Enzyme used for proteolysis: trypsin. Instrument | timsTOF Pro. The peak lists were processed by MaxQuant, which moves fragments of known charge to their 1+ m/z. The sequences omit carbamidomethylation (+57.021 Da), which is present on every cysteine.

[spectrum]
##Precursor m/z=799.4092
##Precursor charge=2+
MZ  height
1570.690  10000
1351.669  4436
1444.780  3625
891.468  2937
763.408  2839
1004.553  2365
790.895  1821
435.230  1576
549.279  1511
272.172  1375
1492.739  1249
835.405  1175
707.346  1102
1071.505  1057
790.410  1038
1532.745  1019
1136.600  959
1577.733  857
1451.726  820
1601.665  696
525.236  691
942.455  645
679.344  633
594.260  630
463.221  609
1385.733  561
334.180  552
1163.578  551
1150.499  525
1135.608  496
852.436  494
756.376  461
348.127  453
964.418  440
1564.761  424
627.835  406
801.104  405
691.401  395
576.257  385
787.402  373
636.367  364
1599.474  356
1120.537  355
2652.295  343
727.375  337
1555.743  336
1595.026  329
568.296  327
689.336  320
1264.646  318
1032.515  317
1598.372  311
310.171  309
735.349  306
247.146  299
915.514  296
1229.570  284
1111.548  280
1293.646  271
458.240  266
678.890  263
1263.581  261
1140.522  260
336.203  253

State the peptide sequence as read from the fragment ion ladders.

Neutral precursor mass: 1596.804 Da, from m/z 799.4092 at charge 2+.

Reading the y ions from the C-terminus, with water plus a proton (19.018) as the start:
y2 272.172: +253.154 = a gap, perhaps P + R
y3 435.230: +163.058 = Y
y4 549.279: +114.049 = N
y 763.408: +214.129 = a gap, perhaps L/I + T
y 891.468: +128.060 = Q
y 1004.553: +113.085 = L/I
y 1135.608: +131.055 = M
y 1264.646: +129.038 = E
y 1351.669: +87.023 = S
Gap between the last y ion and the whole peptide (MH+): 246.14 = a gap, perhaps F + V

The b series is read from the N-terminus and starts from a proton (1.007):
b2 247.146: +246.139 = a gap, perhaps F + V
b3 334.180: +87.034 = S
b4 463.221: +129.041 = E
b5 594.260: +131.039 = M
b6 707.346: +113.086 = L/I
b7 835.405: +128.059 = Q
b 1163.578: +328.173 = a gap (residues unknown)
Last b ion to MH+ minus water: 416.22 = a gap (residues unknown)

The steps fix [246.139]SEMLQ[214.129]NY[253.154], where a mass stands for residues that they leave open. L = Leu or Ile.

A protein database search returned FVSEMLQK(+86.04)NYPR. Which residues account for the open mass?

246.139: FV, 246.137 by calculation
214.129: K(+86.04), 214.132 by calculation
253.154: PR, 253.154 by calculation
The peptide's calculated mass is 1596.797 Da.

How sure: fairly high
Explained peaks: 1351.669: y10, 891.468: y6, 763.408: y5, 1004.553: y7, 790.895: prec-NH3++, 435.230: y3, 549.279: y4, 272.172: y2, 835.405: b7, 707.346: b6, 790.410: prec-H2O++, 679.344: a6, 594.260: b5, 463.221: b4, 334.180: b3, 1163.578: b9, 1135.608: y8, 576.257: b5-H2O, 568.296: y8++, 689.336: b6-H2O, 1264.646: y9, 1032.515: b8-NH3, 247.146: b2